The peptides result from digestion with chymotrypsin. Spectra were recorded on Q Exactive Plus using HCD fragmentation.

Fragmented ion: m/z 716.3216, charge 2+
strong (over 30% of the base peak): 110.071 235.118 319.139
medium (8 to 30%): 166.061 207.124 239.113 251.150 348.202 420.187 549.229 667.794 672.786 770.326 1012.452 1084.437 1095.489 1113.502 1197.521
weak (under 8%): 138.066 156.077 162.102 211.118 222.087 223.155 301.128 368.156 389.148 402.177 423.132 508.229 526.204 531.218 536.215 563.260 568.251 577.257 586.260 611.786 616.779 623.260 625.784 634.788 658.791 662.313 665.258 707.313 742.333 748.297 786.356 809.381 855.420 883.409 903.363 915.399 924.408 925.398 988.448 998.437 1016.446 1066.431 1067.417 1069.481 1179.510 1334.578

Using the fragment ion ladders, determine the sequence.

Precursor m/z 716.3216, charge 2+, neutral mass 1430.629 Da.

Starting from water plus a proton (19.018), the y series reads from the C-terminus:
y2 319.139: +300.121 = a gap that fits H + Y, or N + W (order open)
y3 420.187: +101.048 = T
y4 549.229: +129.042 = E
y5 662.313: +113.084 = L/I
y6 809.381: +147.068 = F
y7 924.408: +115.027 = D
y8 1084.437: +160.029 = C(+57.02)
y9 1197.521: +113.084 = L/I
y10 1334.578: +137.057 = H
Spacing between the final y ion and MH+: 97.06 = P

b ladder from the N-terminus, baseline proton = 1.007:
b2 235.118: +234.111 = a gap that fits A + Y, or F + S, or H + P (order open)
b3 348.202: +113.084 = L/I
b4 508.229: +160.027 = C(+57.02)
b5 623.260: +115.031 = D
b6 770.326: +147.066 = F
b7 883.409: +113.083 = L/I
b8 1012.452: +129.043 = E
b9 1113.502: +101.050 = T
Last b -> MH+ - H2O (whole peptide): 300.12 = a gap that fits H + Y, or N + W (order open)

From these steps alone: PHLC[Carbamidomethyl]DFLET<gap 300.121>. Each L may be isoleucine.

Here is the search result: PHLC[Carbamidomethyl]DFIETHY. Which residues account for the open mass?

Gap 300.121 -> HY (300.122)
Its calculated mass is 1430.629 Da, and the precursor gives 1430.629.

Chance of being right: 99%
Identified fragments: {"immonium H": 110.071, "a2+": 207.124, "int TH-CO": 211.118, "int HL-CO": 223.155, "b2+": 235.118, "int TH": 239.113, "int HL": 251.150, "y2-H2O+": 301.128, "y2+": 319.139, "b3+": 348.202, "int ETH": 368.156, "int LC[Carbamidomethyl]D": 389.148, "y3-H2O+": 402.177, "y3+": 420.187, "int C[Carbamidomethyl]DF": 423.132, "b4+": 508.229, "int HLC[Carbamidomethyl]D": 526.204, "y4-H2O+": 531.218, "int LC[Carbamidomethyl]DF": 536.215, "y4+": 549.229, "b10-H2O++": 616.779, "b5+": 623.260, "b10++": 625.784, "y10-H2O++": 658.791, "y5+": 662.313, "y10++": 667.794, "parent-H2O++": 707.313, "a6+": 742.333, "b6+": 770.326, "y6+": 809.381, "a7+": 855.420, "b7+": 883.409, "y7+": 924.408, "b8+": 1012.452, "y8-H2O+": 1066.431, "y8+": 1084.437, "b9-H2O+": 1095.489, "b9+": 1113.502, "y9-H2O+": 1179.510, "y9+": 1197.521, "y10+": 1334.578}